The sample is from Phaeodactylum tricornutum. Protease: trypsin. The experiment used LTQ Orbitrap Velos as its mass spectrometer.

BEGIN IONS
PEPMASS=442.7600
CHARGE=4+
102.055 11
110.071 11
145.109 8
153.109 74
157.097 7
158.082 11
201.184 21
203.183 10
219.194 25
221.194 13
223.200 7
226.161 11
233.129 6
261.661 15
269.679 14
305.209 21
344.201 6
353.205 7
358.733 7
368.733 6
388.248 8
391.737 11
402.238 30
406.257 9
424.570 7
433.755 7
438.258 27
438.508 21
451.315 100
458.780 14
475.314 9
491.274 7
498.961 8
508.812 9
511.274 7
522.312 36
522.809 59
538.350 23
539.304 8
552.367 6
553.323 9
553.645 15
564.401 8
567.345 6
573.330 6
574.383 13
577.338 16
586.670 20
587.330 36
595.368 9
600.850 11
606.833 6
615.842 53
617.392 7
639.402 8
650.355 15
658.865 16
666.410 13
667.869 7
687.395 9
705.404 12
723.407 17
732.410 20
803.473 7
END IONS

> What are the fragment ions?
- imm(E), 102.06
- imm(H), 110.07
- y1++, 226.16
- y2++, 269.68
- cleaved tag, 305.21
- b4++, 402.24
- b1, 406.26
- precursor-H2O++++, 438.26
- precursor-NH3++++, 438.51
- y1, 451.32
- b5++, 458.78
- b6++, 522.81
- y2, 538.35
- b2, 553.32
- b7++, 587.33
- y3, 595.37
- b8-H2O++, 606.83
- b8++, 615.84
- b9-H2O++, 650.36
- b3, 666.41
- b4, 803.47

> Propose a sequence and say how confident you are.
* (itraq8)-TFIHLQEGSK(itraq8) [99%]

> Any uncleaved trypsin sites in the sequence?
Missed sites: 0.